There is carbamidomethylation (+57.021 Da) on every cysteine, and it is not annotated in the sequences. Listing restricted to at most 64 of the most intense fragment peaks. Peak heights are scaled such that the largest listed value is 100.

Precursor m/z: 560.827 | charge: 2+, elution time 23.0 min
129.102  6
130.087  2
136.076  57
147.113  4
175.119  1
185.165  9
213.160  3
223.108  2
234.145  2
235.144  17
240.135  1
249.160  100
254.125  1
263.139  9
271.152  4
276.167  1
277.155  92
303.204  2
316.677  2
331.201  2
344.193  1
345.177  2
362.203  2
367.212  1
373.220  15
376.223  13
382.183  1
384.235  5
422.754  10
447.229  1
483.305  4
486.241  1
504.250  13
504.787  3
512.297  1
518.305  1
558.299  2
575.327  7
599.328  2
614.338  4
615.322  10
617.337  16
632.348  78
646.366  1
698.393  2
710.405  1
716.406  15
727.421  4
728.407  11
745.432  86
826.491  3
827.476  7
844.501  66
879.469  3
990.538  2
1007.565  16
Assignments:
| m/z | ion |
|---|---|
| 147.11 | y1 |
| 234.15 | y2 |
| 362.20 | y3 |
| 518.31 | y4 |
| 575.33 | y5 |
| 632.35 | y6 |
| 316.68 | y6^2 |
| 745.43 | y7 |
| 373.22 | y7^2 |
| 844.50 | y8 |
| 422.75 | y8^2 |
| 1007.57 | y9 |
| 277.16 | b2 |
| 376.22 | b3 |
| 129.10 | y1-H2O |
| 130.09 | y1-NH3 |
| 344.19 | y3-H2O |
| 345.18 | y3-NH3 |
| 558.30 | y5-NH3 |
| 614.34 | y6-H2O |
| 615.32 | y6-NH3 |
| 727.42 | y7-H2O |
| 728.41 | y7-NH3 |
| 826.49 | y8-H2O |
| 827.48 | y8-NH3 |
| 990.54 | y9-NH3 |
| 249.16 | a2 |
| 185.17 | internal-VL-CO |
| 213.16 | internal-VL |
| 235.14 | internal-YV-CO |
| 263.14 | internal-YV |
| 271.15 | internal-GGR |
| 384.24 | internal-LGGR |
| 136.08 | imm(Y) |
Possible sequences:
- IYVLGGRQSK, probability 99%
Elemental formula: C50H85N15O14 | Share of listed intensity explained: 90% | Bond coverage: 9 of 9 | Measured neutral mass: 1119.639 Da

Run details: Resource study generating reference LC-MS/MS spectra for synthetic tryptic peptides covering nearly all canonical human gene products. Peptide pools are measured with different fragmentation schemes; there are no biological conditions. Experimental condition: run type: standard. Spectra were acquired by HCD fragmentation. Source: synthetic peptides.